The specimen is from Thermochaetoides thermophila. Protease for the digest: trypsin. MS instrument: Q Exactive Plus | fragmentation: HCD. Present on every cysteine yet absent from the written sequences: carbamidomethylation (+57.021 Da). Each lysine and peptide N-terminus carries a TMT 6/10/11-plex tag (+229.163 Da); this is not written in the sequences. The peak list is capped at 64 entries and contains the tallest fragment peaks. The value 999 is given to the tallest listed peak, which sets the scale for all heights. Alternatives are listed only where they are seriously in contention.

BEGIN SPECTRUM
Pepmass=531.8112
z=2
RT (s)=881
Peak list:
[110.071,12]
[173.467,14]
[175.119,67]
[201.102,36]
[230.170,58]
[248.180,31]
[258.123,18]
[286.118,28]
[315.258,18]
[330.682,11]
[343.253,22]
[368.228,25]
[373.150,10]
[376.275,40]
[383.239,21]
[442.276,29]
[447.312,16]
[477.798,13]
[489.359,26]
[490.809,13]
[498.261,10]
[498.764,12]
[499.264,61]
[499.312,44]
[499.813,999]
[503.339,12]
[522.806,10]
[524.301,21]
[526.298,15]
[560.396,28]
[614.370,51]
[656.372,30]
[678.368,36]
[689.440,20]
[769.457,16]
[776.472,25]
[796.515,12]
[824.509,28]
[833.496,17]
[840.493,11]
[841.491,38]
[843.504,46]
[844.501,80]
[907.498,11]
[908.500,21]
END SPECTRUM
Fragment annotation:
499.813 prec-CH4SO 2+
175.119 y1
230.170 cleaved tag
614.370 b4-CH4SO
678.368 b4
656.372 y6-CH4SO
824.509 b6-CH4SO
368.228 y3-NH3
343.253 b1
315.258 a1
503.339 a3
522.806 prec-H2O 2+
Rank 1: LSTM(ox)PLR
ID confidence: 90%
Other contenders: -
Protein match: Diphosphomevalonate decarboxylase (CTHT_0020910, G0S3G3) | Residues the ladder does not order: S2-M4, P5-L6